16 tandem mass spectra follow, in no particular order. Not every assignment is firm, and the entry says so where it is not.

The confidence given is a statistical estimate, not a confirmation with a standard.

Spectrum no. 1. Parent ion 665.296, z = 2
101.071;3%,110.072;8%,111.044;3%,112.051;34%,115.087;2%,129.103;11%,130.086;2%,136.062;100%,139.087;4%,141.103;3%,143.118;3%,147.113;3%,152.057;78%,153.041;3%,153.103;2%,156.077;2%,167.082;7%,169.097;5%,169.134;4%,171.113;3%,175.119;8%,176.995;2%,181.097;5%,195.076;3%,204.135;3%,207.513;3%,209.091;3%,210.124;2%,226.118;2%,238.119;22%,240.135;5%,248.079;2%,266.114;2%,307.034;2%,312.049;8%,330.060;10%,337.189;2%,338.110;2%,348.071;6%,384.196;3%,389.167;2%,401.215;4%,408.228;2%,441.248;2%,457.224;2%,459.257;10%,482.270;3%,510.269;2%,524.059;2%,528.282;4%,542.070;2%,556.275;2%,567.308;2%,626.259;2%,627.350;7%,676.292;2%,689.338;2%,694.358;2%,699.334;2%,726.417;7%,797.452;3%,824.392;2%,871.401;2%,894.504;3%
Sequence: VAS(+79.97)PAVVS(+79.97)PGTGK, very high
Calculated mass: 1328.5778 Da; Explained intensity: 18%; Backbone bonds with an ion: 7 of 12; Protein: Uncharacterized protein (NCU07192, Q1K5V2); Protein positions: 818-830; Order taken from the database: V1-A2, P4-A5, P9-T11
Fragment assignments: 147.113 [y1+] | 204.135 [y2+] | 459.257 [y5+] | 626.259 [y6+] | 824.392 [y8+] | 171.113 [b2+] | 338.110 [b3+] | 129.103 [y1-H2O+] | 130.086 [y1-NH3+] | 441.248 [y5-H2O+] | 528.282 [y6-H3PO4+] | 627.350 [y7-H3PO4+] | 726.417 [y8-H3PO4+] | 797.452 [y9-H3PO4+] | 894.504 [y10-H3PO4+] | 153.103 [b2-H2O+] | 240.135 [b3-H3PO4+] | 337.189 [b4-H3PO4+] | 408.228 [b5-H3PO4+] | 143.118 [a2+]

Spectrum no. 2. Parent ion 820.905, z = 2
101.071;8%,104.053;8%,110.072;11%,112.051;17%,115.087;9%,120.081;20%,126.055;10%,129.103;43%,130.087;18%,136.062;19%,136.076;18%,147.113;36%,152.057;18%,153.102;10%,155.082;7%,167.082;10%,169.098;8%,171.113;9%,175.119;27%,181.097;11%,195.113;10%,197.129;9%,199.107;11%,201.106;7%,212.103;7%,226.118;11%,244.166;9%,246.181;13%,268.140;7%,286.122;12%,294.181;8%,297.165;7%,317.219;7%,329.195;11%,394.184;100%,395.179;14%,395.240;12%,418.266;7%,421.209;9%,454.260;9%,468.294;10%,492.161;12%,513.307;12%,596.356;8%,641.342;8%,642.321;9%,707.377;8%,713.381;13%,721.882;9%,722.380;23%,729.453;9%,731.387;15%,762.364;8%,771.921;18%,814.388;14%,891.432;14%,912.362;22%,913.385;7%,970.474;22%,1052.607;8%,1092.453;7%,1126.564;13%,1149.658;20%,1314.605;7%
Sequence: (-17.03)-QRGS(+79.97)PPPEPTLTAVK, very high
Calculated mass: 1639.7971 Da; Explained intensity: 41%; Backbone bonds with an ion: 8 of 14; Protein: C3H1-type domain-containing protein (NCU04254, Q7S7T0); Protein positions: 657-671; Order taken from the database: Q1-R2, G3-S4, P6-E8, P9-L11
Fragment assignments: 147.113 [y1+] | 246.181 [y2+] | 317.219 [y3+] | 418.266 [y4+] | 729.453 [y7+] | 1052.607 [y10+] | 1149.658 [y11+] | 268.140 [b2+] | 492.161 [b4+] | 912.362 [b8+] | 129.103 [y1-H2O+] | 130.087 [y1-NH3+] | 394.184 [b4-H3PO4+] | 814.388 [b8-H3PO4+] | 1092.453 [b10-H2O+] | 297.165 [a3+] | 771.921 [precursor-H3PO4++] | 421.209 [PPPE internal] | 101.071 [imm(Q)]

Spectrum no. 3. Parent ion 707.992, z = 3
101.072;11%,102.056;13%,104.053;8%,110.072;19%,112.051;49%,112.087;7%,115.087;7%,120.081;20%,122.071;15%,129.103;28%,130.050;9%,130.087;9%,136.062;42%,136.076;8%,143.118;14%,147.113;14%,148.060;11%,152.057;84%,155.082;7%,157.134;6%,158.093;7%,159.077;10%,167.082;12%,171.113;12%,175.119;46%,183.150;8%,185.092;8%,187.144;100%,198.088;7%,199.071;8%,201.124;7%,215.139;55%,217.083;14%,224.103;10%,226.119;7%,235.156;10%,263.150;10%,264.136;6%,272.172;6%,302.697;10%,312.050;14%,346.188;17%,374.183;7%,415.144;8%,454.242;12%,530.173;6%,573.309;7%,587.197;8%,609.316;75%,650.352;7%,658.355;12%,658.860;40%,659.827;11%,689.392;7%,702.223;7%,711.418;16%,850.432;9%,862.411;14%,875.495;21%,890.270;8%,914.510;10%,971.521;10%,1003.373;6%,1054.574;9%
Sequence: TGST(+79.97)AGGRPIIT(+79.97)PTTAGFEK, very low; or TGS(+79.97)TAGGRPIIT(+79.97)PTTAGFEK, very low
The peaks do not settle the modification site.
Fragment assignments for the leading candidate: 147.113 [y1+] | 850.432 [y8+] | 159.077 [b2+] | 129.103 [y1-H2O+] | 130.087 [y1-NH3+] | 102.056 [imm(E)] | 112.087 [imm(R-NH3)] | 120.081 [imm(F)]

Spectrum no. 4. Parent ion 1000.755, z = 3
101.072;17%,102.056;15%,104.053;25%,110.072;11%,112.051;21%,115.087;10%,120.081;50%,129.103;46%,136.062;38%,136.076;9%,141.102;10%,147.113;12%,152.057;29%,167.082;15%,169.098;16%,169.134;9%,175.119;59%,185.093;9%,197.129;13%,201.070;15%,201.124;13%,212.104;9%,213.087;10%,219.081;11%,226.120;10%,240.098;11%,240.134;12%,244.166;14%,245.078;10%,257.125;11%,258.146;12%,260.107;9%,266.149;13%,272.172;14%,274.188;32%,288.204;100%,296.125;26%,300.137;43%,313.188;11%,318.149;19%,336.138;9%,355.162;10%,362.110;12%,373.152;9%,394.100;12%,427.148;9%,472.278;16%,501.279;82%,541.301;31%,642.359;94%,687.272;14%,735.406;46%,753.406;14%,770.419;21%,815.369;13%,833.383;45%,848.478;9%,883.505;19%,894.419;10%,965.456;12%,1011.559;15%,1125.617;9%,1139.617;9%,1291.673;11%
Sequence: RNS(+79.97)GDGNEDSSAGSGMAGMQQLQPAADIR, low; or RNSGDGNEDS(+79.97)SAGSGMAGMQQLQPAADIR, very low; or RNSGDGNEDSS(+79.97)AGSGMAGMQQLQPAADIR, very low; or RNSGDGNEDSSAGS(+79.97)GMAGMQQLQPAADIR, very low
The peaks do not settle the modification site.
Protein: Autophagy-related protein 13 (NCU04840, Q7S6J5); Protein positions: 821-849
Fragment assignments for the leading candidate: 175.119 [y1+] | 288.204 [y2+] | 642.359 [y6+] | 770.419 [y7+] | 883.505 [y8+] | 1011.559 [y9+] | 1139.617 [y10+] | 687.272 [b15-H3PO4++] | 240.134 [PAA internal] | 260.107 [GMA internal] | 355.162 [PAAD internal] | 101.072 [imm(Q)] | 102.056 [imm(E)] | 104.053 [imm(M)]

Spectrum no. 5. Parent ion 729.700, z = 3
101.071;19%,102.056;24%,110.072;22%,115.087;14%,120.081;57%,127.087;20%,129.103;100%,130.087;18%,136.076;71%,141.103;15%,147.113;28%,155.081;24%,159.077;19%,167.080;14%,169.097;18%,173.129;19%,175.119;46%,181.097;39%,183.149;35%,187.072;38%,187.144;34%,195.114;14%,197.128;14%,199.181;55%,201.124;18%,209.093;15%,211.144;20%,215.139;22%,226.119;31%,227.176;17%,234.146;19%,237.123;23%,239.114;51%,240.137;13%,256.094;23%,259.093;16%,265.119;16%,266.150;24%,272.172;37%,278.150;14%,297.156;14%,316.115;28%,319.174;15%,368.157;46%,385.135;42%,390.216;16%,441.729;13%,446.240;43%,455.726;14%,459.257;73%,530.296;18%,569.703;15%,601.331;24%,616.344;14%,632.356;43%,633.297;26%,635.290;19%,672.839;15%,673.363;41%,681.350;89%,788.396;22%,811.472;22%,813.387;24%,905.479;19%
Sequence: THEPPAPT(+79.97)PPLASPLAAPQSK, moderate; or THEPPAPTPPLAS(+79.97)PLAAPQSK, very low
The peaks do not settle the modification site.
Protein: DH domain-containing protein (NCU10282, A7UW66); Protein positions: 994-1014
Fragment assignments for the leading candidate: 147.113 [y1+] | 234.146 [y2+] | 459.257 [y4+] | 530.296 [y5+] | 601.331 [y6+] | 811.472 [y8+] | 239.114 [b2+] | 368.157 [b3+] | 633.297 [b6+] | 129.103 [y1-H2O+] | 130.087 [y1-NH3+] | 813.387 [b8-H3PO4+] | 455.726 [b9-H3PO4++] | 240.137 [AAP internal] | 266.150 [PPA internal] | 297.156 [APQ internal] | 101.071 [imm(Q)] | 102.056 [imm(E)] | 110.072 [imm(H)]

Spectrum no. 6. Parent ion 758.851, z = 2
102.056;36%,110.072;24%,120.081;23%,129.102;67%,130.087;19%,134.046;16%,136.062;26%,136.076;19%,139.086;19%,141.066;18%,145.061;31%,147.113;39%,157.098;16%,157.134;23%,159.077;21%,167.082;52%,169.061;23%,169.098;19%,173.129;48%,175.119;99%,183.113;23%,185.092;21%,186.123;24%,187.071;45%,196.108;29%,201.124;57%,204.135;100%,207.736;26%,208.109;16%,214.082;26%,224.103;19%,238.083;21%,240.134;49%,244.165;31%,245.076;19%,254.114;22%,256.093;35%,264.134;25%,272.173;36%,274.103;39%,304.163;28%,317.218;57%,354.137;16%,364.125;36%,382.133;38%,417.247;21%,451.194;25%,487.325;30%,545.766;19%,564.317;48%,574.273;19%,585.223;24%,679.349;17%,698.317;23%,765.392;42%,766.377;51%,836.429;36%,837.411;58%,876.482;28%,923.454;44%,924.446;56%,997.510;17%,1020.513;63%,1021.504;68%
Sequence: LSGESS(+79.97)PYEGIIGK, low; or LSGES(+79.97)SPYEGIIGK, very low
The peaks do not settle the modification site.
Protein: GTPase activating protein (NCU06362, Q7S9U4); Protein positions: 309-322
Fragment assignments for the leading candidate: 147.113 [y1+] | 204.135 [y2+] | 317.218 [y3+] | 487.325 [y5+] | 876.482 [y8+] | 201.124 [b2+] | 129.102 [y1-H2O+] | 130.087 [y1-NH3+] | 186.123 [y2-H2O+] | 183.113 [b2-H2O+] | 240.134 [b3-H2O+] | 173.129 [a2+] | 256.093 [SGE-H2O internal] | 274.103 [SGE internal] | 102.056 [imm(E)] | 136.076 [imm(Y)]

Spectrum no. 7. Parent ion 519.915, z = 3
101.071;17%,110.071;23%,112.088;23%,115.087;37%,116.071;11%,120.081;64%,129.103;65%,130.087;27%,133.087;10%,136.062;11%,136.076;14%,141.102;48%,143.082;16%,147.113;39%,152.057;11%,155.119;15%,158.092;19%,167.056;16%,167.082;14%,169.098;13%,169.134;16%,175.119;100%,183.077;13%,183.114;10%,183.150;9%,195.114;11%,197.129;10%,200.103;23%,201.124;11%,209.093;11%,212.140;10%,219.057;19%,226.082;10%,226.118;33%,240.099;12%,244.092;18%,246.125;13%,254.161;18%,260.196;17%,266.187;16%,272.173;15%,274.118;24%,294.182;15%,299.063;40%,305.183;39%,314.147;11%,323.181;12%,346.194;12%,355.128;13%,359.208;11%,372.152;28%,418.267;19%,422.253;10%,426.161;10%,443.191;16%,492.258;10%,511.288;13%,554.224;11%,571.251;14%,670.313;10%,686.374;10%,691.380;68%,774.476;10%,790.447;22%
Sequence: AQNEQVVGS(+79.97)FLGTK, very high
Calculated mass: 1556.7236 Da; Explained intensity: 40%; Backbone bonds with an ion: 8 of 13; Protein: SPX domain-containing protein (NCU01745, Q1K5R9); Protein positions: 525-538; Order taken from the database: A1-Q2, V7-F10, G12-T13
Fragment assignments: 147.113 [y1+] | 305.183 [y3+] | 418.267 [y4+] | 200.103 [b2+] | 314.147 [b3+] | 443.191 [b4+] | 571.251 [b5+] | 670.313 [b6+] | 129.103 [y1-H2O+] | 130.087 [y1-NH3+] | 116.071 [y2-NH3++] | 201.124 [y4-NH3++] | 691.380 [y7-H3PO4+] | 346.194 [y7-H3PO4++] | 790.447 [y8-H3PO4+] | 183.077 [b2-NH3+] | 426.161 [b4-NH3+] | 554.224 [b5-NH3+] | 372.152 [QNE internal] | 101.071 [imm(Q)] | 120.081 [imm(F)]

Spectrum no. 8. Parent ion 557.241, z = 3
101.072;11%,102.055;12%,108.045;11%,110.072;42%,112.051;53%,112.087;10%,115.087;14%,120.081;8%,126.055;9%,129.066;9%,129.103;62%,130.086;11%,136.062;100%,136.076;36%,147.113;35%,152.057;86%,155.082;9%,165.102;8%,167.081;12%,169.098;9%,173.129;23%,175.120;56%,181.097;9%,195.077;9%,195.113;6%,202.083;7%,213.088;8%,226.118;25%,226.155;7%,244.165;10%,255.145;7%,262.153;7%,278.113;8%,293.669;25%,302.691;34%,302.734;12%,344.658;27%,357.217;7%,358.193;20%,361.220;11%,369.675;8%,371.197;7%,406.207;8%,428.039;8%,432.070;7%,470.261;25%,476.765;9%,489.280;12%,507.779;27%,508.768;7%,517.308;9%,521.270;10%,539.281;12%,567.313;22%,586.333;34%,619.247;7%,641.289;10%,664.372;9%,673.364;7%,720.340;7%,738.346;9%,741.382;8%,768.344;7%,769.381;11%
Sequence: SGLQEDS(+79.97)EASPQVSR, low; or SGLQEDSEAS(+79.97)PQVSR, very low; or S(+79.97)GLQEDSEASPQVSR, very low
The peaks do not settle the modification site.
Protein: Enhancer of mRNA-decapping protein 3 (NCU00427, Q7RXT2); Protein positions: 226-240
Fragment assignments for the leading candidate: 175.120 [y1+] | 262.153 [y2+] | 361.220 [y3+] | 489.280 [y4+] | 586.333 [y5+] | 293.669 [y5++] | 673.364 [y6+] | 101.072 [imm(Q)] | 102.055 [imm(E)] | 112.087 [imm(R-NH3)]

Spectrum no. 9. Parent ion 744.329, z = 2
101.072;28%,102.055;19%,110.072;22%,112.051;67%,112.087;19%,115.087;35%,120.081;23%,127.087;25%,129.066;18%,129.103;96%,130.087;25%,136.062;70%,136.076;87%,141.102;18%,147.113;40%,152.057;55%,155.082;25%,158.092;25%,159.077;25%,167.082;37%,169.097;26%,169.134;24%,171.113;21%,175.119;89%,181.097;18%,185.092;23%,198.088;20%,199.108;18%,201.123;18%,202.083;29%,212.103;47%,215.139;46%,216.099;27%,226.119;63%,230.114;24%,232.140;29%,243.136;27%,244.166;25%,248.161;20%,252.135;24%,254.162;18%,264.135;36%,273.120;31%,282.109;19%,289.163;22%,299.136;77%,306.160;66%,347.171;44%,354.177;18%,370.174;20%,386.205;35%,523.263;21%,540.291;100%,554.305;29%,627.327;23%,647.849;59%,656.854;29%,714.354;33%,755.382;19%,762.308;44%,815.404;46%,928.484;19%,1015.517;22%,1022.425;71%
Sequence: AGT(+79.97)YSLTSSPPNGR, low; or AGTY(+79.97)SLTSSPPNGR, low; or AGTYS(+79.97)LTSSPPNGR, very low
The peaks do not settle the modification site.
Protein: Ser/arg-related nuclear matrix protein (NCU03758, Q1K7B6); Protein positions: 579-592
Fragment assignments for the leading candidate: 175.119 [y1+] | 232.140 [y2+] | 540.291 [y5+] | 627.327 [y6+] | 714.354 [y7+] | 815.404 [y8+] | 928.484 [y9+] | 1015.517 [y10+] | 129.066 [b2+] | 158.092 [y1-NH3+] | 523.263 [y5-NH3+] | 212.103 [b3-H3PO4+] | 101.072 [a2+] | 112.087 [imm(R-NH3)] | 136.076 [imm(Y)]

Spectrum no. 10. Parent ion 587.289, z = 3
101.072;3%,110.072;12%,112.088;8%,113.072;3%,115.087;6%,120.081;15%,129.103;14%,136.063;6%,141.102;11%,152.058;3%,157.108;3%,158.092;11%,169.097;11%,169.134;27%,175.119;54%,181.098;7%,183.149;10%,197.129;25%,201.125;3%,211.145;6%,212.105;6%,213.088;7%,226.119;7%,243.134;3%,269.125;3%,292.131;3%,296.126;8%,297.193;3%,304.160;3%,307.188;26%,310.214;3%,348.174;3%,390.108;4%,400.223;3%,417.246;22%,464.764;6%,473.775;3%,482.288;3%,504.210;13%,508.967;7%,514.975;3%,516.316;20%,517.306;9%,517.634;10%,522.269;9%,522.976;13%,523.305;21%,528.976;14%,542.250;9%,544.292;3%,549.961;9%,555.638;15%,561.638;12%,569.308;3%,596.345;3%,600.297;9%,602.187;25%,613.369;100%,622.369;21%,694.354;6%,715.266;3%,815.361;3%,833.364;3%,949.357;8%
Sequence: EPT(+79.97)PDLTDVVPVIER, high
Calculated mass: 1758.8441 Da; Explained intensity: 52%; Backbone bonds with an ion: 6 of 14; Protein: Splicing factor U2AF subunit (NCU03039, Q7SDG9); Protein positions: 177-191; Order taken from the database: E1-D8
Fragment assignments: 175.119 [y1+] | 304.160 [y2+] | 417.246 [y3+] | 516.316 [y4+] | 613.369 [y5+] | 307.188 [y5++] | 949.357 [b8+] | 157.108 [y1-H2O+] | 158.092 [y1-NH3+] | 400.223 [y3-NH3+] | 596.345 [y5-NH3+] | 390.108 [b3-H2O+] | 602.187 [b5-H2O+] | 715.266 [b6-H2O+] | 169.134 [VP-CO internal] | 197.129 [VP internal] | 213.088 [PD internal] | 243.134 [IE internal] | 310.214 [PVI internal] | 542.250 [PDLTD internal] | 112.088 [imm(R-NH3)]

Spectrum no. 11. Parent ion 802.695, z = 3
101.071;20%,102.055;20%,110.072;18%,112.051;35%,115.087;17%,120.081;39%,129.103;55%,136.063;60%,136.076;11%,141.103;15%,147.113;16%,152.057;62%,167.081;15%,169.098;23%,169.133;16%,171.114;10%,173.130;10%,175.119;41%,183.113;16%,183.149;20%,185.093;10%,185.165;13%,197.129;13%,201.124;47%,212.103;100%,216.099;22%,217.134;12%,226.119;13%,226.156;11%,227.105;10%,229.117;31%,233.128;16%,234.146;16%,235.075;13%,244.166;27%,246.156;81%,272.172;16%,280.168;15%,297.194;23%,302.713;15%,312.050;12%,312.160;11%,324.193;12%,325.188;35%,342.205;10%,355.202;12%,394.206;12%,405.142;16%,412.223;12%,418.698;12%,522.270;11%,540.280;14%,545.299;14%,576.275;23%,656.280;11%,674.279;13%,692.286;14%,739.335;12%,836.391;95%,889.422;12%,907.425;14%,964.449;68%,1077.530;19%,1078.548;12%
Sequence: SM(+15.99)STSS(+79.97)IPNISQLGAPYGASDAR, very low; or SM(+15.99)STSSIPNIS(+79.97)QLGAPYGASDAR, very low; or SM(+15.99)S(+79.97)TSSIPNISQLGAPYGASDAR, very low; or SM(+15.99)STS(+79.97)SIPNISQLGAPYGASDAR, very low
The peaks do not settle the modification site.
Fragment assignments for the leading candidate: 175.119 [y1+] | 246.156 [y2+] | 576.275 [y6+] | 739.335 [y7+] | 836.391 [y8+] | 418.698 [y8++] | 907.425 [y9+] | 964.449 [y10+] | 1077.530 [y11+] | 235.075 [b2+] | 216.099 [y4-NH3++] | 889.422 [y9-H2O+] | 405.142 [b4-H2O+] | 692.286 [b7-H3PO4+] | 226.119 [GAP internal] | 325.188 [IPN internal] | 540.280 [PNISQ internal] | 101.071 [imm(Q)] | 136.076 [imm(Y)]

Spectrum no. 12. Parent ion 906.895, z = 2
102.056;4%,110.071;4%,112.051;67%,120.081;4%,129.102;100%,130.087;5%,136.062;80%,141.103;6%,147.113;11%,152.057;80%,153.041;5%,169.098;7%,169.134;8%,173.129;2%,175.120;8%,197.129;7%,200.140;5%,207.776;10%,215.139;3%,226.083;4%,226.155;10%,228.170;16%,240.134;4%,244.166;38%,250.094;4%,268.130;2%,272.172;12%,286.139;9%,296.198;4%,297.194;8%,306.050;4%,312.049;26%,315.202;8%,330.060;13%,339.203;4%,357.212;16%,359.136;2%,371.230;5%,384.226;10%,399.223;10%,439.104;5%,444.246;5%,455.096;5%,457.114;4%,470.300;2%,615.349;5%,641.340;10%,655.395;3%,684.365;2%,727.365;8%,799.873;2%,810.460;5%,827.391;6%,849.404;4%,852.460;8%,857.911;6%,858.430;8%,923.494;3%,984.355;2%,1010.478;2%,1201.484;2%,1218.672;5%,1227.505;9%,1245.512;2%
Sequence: VKEITS(+79.97)EDEEEEAPK, low; or VKEIT(+79.97)SEDEEEEAPK, low
The peaks do not settle the modification site.
Protein: FK506-binding protein 4 (fkr-4, Q7SCN0); Protein positions: 259-273
Fragment assignments for the leading candidate: 147.113 [y1+] | 244.166 [y2+] | 315.202 [y3+] | 444.246 [y4+] | 228.170 [b2+] | 357.212 [b3+] | 470.300 [b4+] | 129.102 [y1-H2O+] | 130.087 [y1-NH3+] | 226.155 [y2-H2O+] | 297.194 [y3-H2O+] | 1245.512 [y11-H3PO4+] | 339.203 [b3-H2O+] | 857.911 [precursor-H3PO4++] | 102.056 [imm(E)]

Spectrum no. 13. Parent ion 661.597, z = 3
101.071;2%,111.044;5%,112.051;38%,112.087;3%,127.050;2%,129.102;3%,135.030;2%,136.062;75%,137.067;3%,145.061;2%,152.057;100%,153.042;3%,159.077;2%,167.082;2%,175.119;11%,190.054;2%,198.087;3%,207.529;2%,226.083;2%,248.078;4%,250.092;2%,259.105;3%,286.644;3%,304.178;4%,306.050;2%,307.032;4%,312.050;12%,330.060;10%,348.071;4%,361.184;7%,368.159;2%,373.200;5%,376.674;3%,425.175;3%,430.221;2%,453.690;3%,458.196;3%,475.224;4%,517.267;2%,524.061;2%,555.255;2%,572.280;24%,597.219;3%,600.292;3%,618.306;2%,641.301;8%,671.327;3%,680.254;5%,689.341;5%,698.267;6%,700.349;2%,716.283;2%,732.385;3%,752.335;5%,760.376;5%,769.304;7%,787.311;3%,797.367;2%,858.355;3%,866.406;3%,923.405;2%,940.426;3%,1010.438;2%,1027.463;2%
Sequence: RFS(+79.97)GSTAASGNQS(+79.97)PNGER, high
Calculated mass: 1981.7681 Da; Explained intensity: 27%; Backbone bonds with an ion: 8 of 17; Protein: Inositol hexakisphosphate and diphosphoinositol-pentakisphosphate kinase (NCU07010, V5IPD8); Protein positions: 437-454; Order taken from the database: R1-F2, S3-T6, S9-S13, G16-E17
Fragment assignments: 175.119 [y1+] | 361.184 [y3+] | 475.224 [y4+] | 572.280 [y5+] | 286.644 [y5++] | 304.178 [b2+] | 716.283 [b6+] | 787.311 [b7+] | 858.355 [b8+] | 458.196 [y4-NH3+] | 555.255 [y5-NH3+] | 641.301 [y6-H3PO4+] | 940.426 [y9-H3PO4+] | 1027.463 [y10-H3PO4+] | 373.200 [b3-H3PO4+] | 430.221 [b4-H3PO4+] | 597.219 [b5-H2O+] | 618.306 [b6-H3PO4+] | 698.267 [b6-H2O+] | 689.341 [b7-H3PO4+] | 769.304 [b7-H2O+] | 760.376 [b8-H3PO4+] | 259.105 [SGN internal] | 101.071 [imm(Q)] | 112.087 [imm(R-NH3)]

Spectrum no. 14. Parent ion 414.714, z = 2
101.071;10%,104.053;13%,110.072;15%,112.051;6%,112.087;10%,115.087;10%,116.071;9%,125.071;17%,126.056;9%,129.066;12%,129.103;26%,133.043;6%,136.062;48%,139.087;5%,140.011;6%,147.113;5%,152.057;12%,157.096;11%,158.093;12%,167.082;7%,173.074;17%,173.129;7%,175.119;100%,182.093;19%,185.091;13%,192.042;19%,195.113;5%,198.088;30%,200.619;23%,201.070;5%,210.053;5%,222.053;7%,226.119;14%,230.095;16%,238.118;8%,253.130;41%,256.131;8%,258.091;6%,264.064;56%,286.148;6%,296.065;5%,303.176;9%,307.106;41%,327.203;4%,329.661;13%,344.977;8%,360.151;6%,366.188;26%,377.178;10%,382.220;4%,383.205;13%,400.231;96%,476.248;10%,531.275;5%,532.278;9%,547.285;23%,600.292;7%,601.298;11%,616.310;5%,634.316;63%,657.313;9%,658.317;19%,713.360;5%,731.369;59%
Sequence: QPVEEAR, very low; or PPSDVWK, very low
More than one sequence is compatible with the scan.
Fragment assignments for the leading candidate: 175.119 [y1+] | 226.119 [b2+] | 158.093 [y1-NH3+] | 101.071 [a1+] | 112.087 [imm(R-NH3)]

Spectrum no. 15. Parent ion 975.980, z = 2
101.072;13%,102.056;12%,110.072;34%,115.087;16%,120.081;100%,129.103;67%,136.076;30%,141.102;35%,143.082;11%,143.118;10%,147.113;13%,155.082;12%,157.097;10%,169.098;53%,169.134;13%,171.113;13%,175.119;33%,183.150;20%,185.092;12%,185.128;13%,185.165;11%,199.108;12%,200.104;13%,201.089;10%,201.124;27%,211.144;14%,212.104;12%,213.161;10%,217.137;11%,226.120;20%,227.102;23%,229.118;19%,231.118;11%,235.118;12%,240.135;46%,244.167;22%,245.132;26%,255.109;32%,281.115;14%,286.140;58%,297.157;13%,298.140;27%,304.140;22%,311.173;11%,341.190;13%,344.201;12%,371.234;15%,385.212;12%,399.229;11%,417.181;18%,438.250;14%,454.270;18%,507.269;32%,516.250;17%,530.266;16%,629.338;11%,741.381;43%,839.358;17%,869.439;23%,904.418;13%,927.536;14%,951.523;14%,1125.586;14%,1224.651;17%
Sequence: LGDLMVVSSPIPHS(+79.97)PHGK, very high
Calculated mass: 1949.9434 Da; Explained intensity: 34%; Backbone bonds with an ion: 9 of 17; Protein: non-specific serine/threonine protein kinase (stk-23, Q1K4T2); Protein positions: 678-695; Order taken from the database: L1-G2, V7-I11, P12-S14, H16-G17
Fragment assignments: 147.113 [y1+] | 341.190 [y3+] | 438.250 [y4+] | 839.358 [y7+] | 171.113 [b2+] | 286.140 [b3+] | 399.229 [b4+] | 530.266 [b5+] | 629.338 [b6+] | 129.103 [y1-H2O+] | 507.269 [y5-H3PO4+] | 741.381 [y7-H3PO4+] | 951.523 [y9-H3PO4+] | 516.250 [y9-H2O++] | 1125.586 [y11-H3PO4+] | 1224.651 [y12-H3PO4+] | 143.118 [a2+] | 344.201 [LMV internal] | 385.212 [SSPI internal] | 417.181 [GDLM internal] | 110.072 [imm(H)]

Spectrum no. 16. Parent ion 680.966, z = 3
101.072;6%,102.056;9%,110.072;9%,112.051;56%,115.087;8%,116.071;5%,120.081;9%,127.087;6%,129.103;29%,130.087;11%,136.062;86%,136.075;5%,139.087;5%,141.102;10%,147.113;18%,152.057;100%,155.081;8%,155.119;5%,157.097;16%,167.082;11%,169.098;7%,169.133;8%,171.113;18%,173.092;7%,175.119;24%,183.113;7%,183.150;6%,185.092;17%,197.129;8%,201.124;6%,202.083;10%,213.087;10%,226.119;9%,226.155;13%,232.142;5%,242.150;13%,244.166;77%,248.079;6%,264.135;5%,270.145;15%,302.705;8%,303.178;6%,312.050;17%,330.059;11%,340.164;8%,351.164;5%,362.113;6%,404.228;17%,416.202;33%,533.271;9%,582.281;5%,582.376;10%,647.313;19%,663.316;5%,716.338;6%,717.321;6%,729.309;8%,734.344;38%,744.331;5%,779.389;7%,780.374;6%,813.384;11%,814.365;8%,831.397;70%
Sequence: LGAANSDS(+79.97)VDSLPSNETAGR, low; or LGAANSDSVDS(+79.97)LPSNETAGR, very low; or LGAANS(+79.97)DSVDSLPSNETAGR, very low
The peaks do not settle the modification site.
Protein: Oxysterol binding protein (NCU04610, Q1K6B0); Protein positions: 183-202
Fragment assignments for the leading candidate: 175.119 [y1+] | 232.142 [y2+] | 303.178 [y3+] | 404.228 [y4+] | 533.271 [y5+] | 647.313 [y6+] | 734.344 [y7+] | 831.397 [y8+] | 416.202 [y8++] | 171.113 [b2+] | 242.150 [b3+] | 716.338 [y7-H2O+] | 717.321 [y7-NH3+] | 813.384 [y8-H2O+] | 814.365 [y8-NH3+] | 102.056 [imm(E)]

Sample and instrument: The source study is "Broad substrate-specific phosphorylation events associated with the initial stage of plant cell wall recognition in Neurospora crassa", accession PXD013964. Sample from Neurospora crassa. Proteins were digested with trypsin. The data come from Q Exactive.